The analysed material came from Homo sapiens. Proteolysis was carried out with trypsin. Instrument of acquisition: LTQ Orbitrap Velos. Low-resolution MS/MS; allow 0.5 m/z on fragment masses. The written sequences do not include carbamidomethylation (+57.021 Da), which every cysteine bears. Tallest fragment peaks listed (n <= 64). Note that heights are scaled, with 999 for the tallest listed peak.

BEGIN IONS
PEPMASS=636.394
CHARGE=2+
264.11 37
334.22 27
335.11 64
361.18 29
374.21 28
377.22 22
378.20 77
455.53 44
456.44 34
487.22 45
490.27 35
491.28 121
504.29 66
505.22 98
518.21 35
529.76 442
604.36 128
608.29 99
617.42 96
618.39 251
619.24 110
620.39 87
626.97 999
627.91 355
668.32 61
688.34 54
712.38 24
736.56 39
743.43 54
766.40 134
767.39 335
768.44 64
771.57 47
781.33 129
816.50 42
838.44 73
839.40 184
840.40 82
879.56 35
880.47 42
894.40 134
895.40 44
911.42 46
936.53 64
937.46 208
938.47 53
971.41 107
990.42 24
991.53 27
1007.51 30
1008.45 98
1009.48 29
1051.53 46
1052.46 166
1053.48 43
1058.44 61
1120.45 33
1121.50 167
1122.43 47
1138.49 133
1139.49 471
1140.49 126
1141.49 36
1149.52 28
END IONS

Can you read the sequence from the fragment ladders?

The 2+ precursor at m/z 636.394 corresponds to a neutral mass of 1270.773 Da.

Beginning at water plus a proton (19.018), read the y ions from the C-terminus:
y2 264.11: +245.09 = a gap that may be M + N (this step gives no order)
y3 378.20: +114.09 = N
y4 491.28: +113.08 = L/I
y5 604.36: +113.08 = L/I
y6 767.39: +163.03 = Y
y7 880.47: +113.08 = L/I
y8 937.46: +56.99 = G
y9 1052.46: +115.00 = D
y10 1139.49: +87.03 = S
From the final y ion to the full peptide (MH+): 132.29 = an unread stretch

The b series goes from the N-terminus, and its starting value is a proton (1.007):
b? 335.11: +334.10 = an unread stretch
b? 505.22: +170.11 = a gap that may be A + V, or G + L/I (this step gives no order)
b? 668.32: +163.10 = Y
b? 781.33: +113.01 = L/I
b? 894.40: +113.07 = L/I
b? 1008.45: +114.05 = N
b? 1121.50: +113.05 = L/I
What is left from the last b ion to MH+ less water: 132.27 = an unread stretch

So far the sequence reads {132.29}SDGLYLLNL{132.27}, with masses in place of the unread parts. I and L are not distinguished.

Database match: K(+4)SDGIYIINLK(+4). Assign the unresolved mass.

132.29 = K(+4) (calculated 132.120)
132.27 = K(+4) (calculated 132.120)
Peptide mass: 1270.774 Da (calculated).

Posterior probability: 99%
Assignments: 264.11 (y2), 335.11 (b3), 361.18 (y3-NH3), 374.21 (b4-H2O), 378.20 (y3), 487.22 (b5-H2O), 491.28 (y4), 505.22 (b5), 604.36 (y5), 626.97 (parent-H2O^2+), 668.32 (b6), 767.39 (y6), 768.44 (y6 isotope), 781.33 (b7), 880.47 (y7), 894.40 (b8), 895.40 (b8 isotope), 937.46 (y8), 938.47 (y8 isotope), 990.42 (b9-H2O), 991.53 (b9-NH3), 1008.45 (b9), 1009.48 (b9 isotope), 1052.46 (y9), 1053.48 (y9 isotope), 1121.50 (b10), 1139.49 (y10), 1140.49 (y10 isotope)